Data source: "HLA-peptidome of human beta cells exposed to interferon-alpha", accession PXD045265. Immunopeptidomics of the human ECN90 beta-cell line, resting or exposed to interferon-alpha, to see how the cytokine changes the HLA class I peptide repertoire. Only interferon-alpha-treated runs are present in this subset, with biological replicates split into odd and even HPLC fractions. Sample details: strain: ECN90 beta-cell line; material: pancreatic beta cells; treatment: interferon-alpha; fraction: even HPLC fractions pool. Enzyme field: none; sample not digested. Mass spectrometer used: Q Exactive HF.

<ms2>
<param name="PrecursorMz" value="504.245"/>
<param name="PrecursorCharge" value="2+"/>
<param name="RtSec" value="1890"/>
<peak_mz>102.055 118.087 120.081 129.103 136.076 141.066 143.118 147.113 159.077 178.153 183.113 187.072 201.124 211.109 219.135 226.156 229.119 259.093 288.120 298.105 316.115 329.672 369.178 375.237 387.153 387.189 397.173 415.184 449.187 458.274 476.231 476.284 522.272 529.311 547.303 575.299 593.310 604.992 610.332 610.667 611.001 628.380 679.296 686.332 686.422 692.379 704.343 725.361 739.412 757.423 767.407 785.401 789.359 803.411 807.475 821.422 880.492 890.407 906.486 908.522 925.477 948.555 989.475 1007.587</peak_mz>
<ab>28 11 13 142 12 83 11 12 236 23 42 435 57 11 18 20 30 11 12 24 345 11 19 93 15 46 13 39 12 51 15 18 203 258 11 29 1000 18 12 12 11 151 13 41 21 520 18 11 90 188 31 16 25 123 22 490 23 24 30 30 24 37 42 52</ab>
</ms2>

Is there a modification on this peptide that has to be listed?
Yes: oxidation on M6.

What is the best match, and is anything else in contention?
GEEVAM[Oxidation]RTV (0.99)

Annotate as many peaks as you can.
- Imm-E, 102.055
- y1, 118.087
- a2, 159.077
- b2, 187.072
- y2-H2O, 201.124
- internal EV-H2O, 211.109
- y2, 219.135
- internal EV, 229.119
- internal EE, 259.093
- a3, 288.120
- b3-H2O, 298.105
- b3, 316.115
- y3, 375.237
- a4, 387.189
- b4-H2O, 397.173
- b4, 415.184
- y4-CH4SO, 458.274
- internal AM[Oxidation]RT, 476.231
- y4, 522.272
- y5-CH4SO, 529.311
- y5-H2O, 575.299
- y5, 593.310
- y6-CH4SO, 628.380
- y6, 692.379
- b7-CH4SO, 725.361
- y7-CH4SO, 757.423
- b7, 789.359
- y7-H2O, 803.411
- y7, 821.422
- b8, 890.407